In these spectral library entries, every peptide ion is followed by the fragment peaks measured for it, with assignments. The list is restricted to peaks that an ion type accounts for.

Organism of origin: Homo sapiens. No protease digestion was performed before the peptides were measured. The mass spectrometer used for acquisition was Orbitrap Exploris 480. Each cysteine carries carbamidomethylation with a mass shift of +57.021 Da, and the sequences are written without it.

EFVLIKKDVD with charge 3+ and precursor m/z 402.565
102.055	9	a(1)
120.081	41	imm(F)
134.045	14	y(1)
233.112	3	y(2)
249.123	6	a(2)
259.109	6	b(2)-H2O
294.157	3	y(5)-NH3++
302.669	5	y(5)++
358.177	6	b(3)-H2O
359.212	25	y(6)++
372.223	2	internal KKD
406.748	3	y(7)-H2O++
415.753	100	y(7)++
465.288	52	y(8)++
471.295	10	internal KKDV
476.235	10	y(4)
538.823	11	y(9)++
586.325	2	y(5)-H2O
604.330	42	y(5)
699.409	2	y(6)-H2O
717.416	27	y(6)
830.497	8	y(7)
Estimated confidence: very high, 99%

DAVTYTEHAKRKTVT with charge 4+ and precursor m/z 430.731
102.055	8	y(1)-H2O
110.071	9	imm(H)
120.066	12	y(1)
136.076	23	imm(Y)
143.118	13	internal AV-CO
159.077	100	a(2)
171.113	6	internal AV
187.071	47	b(2)
201.124	20	y(2)-H2O
237.124	47	internal TY-CO
265.120	8	internal TY
445.246	18	y(11)+++
470.786	18	y(8)++
478.929	39	y(12)+++
511.953	10	y(13)+++
512.288	15	y(13)+++ isotope
526.305	16	y(9)-H2O++
526.794	7	y(9)-NH3++
535.312	12	y(9)++
576.827	6	y(10)-H2O++
577.325	7	y(10)-NH3++
585.833	98	y(10)++
604.382	4	y(5)
658.360	22	y(11)-H2O++
667.366	87	y(11)++
700.867	3	b(12)++
708.886	7	y(12)-H2O++
717.890	66	y(12)++
732.474	3	y(6)
803.508	6	y(7)
Estimated confidence: very high, 99%

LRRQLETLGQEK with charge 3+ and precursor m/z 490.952
101.071	12	imm(Q)
101.108	4	imm(K)
102.055	29	imm(E)
129.102	73	y(1)-H2O
130.087	28	y(1)-NH3
147.113	44	y(1)
213.651	4	b(3)++
258.145	17	y(2)-H2O
276.155	11	y(2)
277.680	4	b(4)++
390.232	4	b(6)-NH3++
398.744	11	b(6)++
440.755	3	b(7)-NH3++
449.267	8	b(7)++
461.230	10	y(4)
484.949	24	parent-H2O+++
485.279	47	parent-NH3+++
505.809	16	b(8)++
534.320	42	b(9)++
537.326	3	b(4)-NH3
574.317	5	y(5)
589.844	3	b(10)-NH3++
590.342	4	b(10)-NH3++ isotope
598.350	90	b(10)++
601.327	4	y(10)++
650.413	4	b(5)-NH3
654.361	10	b(11)-NH3++
662.872	100	b(11)++
675.374	12	y(6)
779.445	3	b(6)-NH3
804.406	4	y(7)
880.501	6	b(7)-NH3
Estimated confidence: very high, 99%

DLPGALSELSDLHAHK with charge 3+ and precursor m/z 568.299
102.055	8	imm(E)
110.072	25	imm(H)
129.103	18	y(1)-H2O
147.113	5	y(1)
201.124	63	a(2)
226.119	14	internal PGA
229.119	10	b(2)
266.162	5	y(2)-H2O
284.176	6	y(2)
339.203	5	internal LPGA
355.207	5	y(3)
460.753	4	y(8)++
492.261	100	y(14)+++
516.271	5	y(9)-H2O++
555.277	7	internal PGALSE
605.360	5	y(5)
616.328	6	y(11)-H2O++
625.333	6	y(11)++
651.840	5	y(12)-H2O++
652.339	6	y(12)-NH3++
660.846	6	y(12)++
689.362	22	y(13)++
720.379	6	y(6)
728.887	5	y(14)-H2O++
729.392	6	y(14)-H2O++ isotope
737.888	62	y(14)++
790.388	9	y(7)-NH3
807.413	17	y(7)
920.493	9	y(8)
1049.542	4	y(9)
1136.571	12	y(10)
Estimated confidence: very high, 99%